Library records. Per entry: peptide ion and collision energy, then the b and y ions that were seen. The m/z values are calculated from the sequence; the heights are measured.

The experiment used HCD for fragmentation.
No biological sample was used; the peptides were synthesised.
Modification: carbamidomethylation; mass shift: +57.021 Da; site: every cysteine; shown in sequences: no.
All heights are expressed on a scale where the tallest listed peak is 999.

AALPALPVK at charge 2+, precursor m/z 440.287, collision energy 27
143.08 110 b2
147.11 20 y1
256.17 100 b3
312.71 529 y6^2
343.23 200 y3
369.25 140 y7^2
456.32 40 y4
527.36 60 y5
624.41 999 y6
737.49 90 y7
808.53 20 y8

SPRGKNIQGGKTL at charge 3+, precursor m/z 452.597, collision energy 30
132.10 360 y1
185.09 20 b2
233.15 290 y2
263.66 70 b5^2
302.18 30 y6^2
320.68 320 b6^2
341.19 70 b3
358.72 60 y7^2
361.24 40 y3
377.22 330 b7^2
398.21 30 b4
441.25 260 b8^2
469.76 40 b9^2
475.29 519 y5
498.27 90 b10^2
508.30 50 y10^2
526.31 310 b5
562.32 999 b11^2
603.35 200 y6
612.84 330 b12^2
640.35 350 b6
716.43 50 y7
753.44 100 b7
881.50 70 b8
938.52 20 b9
995.54 40 b10

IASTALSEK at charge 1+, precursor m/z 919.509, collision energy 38
147.11 559 y1
185.13 789 b2
272.16 210 b3
276.16 270 y2
363.19 999 y3
373.21 340 b4
444.25 360 b5
476.27 460 y4
547.31 220 y5
648.36 70 y6
735.39 100 y7

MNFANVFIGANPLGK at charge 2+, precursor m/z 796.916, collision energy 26
147.11 20 y1
204.13 130 y2
246.09 350 b2
317.22 10 y3
393.16 300 b3
414.27 280 y4
464.20 130 b4
528.31 120 y5
578.24 110 b5
599.35 90 y6
656.37 689 y7
674.37 30 y13^2
677.31 260 b6
731.40 20 y14^2
769.46 400 y8
824.38 70 b7
916.53 999 y9
937.46 70 b8
994.48 10 b9
1015.59 200 y10
1065.52 20 b10
1129.64 300 y11
1179.56 20 b11
1200.67 190 y12
1347.74 90 y13

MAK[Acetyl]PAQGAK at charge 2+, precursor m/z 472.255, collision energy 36
147.11 130 y1
203.08 90 b2
218.15 20 y2
275.17 120 y3
286.16 30 y6^2
371.22 50 y7^2
373.19 250 b3
403.23 110 y4
474.27 140 y5
571.32 999 y6
741.43 110 y7
812.46 80 y8

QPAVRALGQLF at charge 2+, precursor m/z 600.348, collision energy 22
166.09 790 y1
279.17 999 y2
397.24 232 b8^2
407.23 46 y3
464.25 186 y4
517.81 163 b10^2
536.32 70 y10^2
577.33 70 y5
648.37 46 y6
736.45 70 b7
793.47 23 b8
804.47 139 y7
974.58 116 y9

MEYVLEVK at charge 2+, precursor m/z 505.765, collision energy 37
147.11 529 y1
246.18 999 y2
261.09 939 b2
375.22 340 y3
424.15 190 b3
488.31 789 y4
523.22 20 b4
587.38 420 y5
750.44 599 y6
879.48 260 y7

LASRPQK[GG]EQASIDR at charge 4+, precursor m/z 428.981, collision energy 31
175.12 260 y1
185.13 160 b2
202.12 20 y3^2
245.63 20 y4^2
290.15 200 y2
403.23 280 y3
481.26 20 y11^3
490.26 999 y4
510.27 50 y12^3
530.77 50 y8^2
533.94 130 y13^3
561.30 779 y5
576.81 20 b9^2
643.33 90 y10^2
653.37 20 b6
655.84 10 b11^2
689.36 310 y6
712.39 20 b12^2
721.38 40 y11^2
764.89 60 y12^2
769.90 20 b13^2
818.40 160 y7
1060.54 20 y8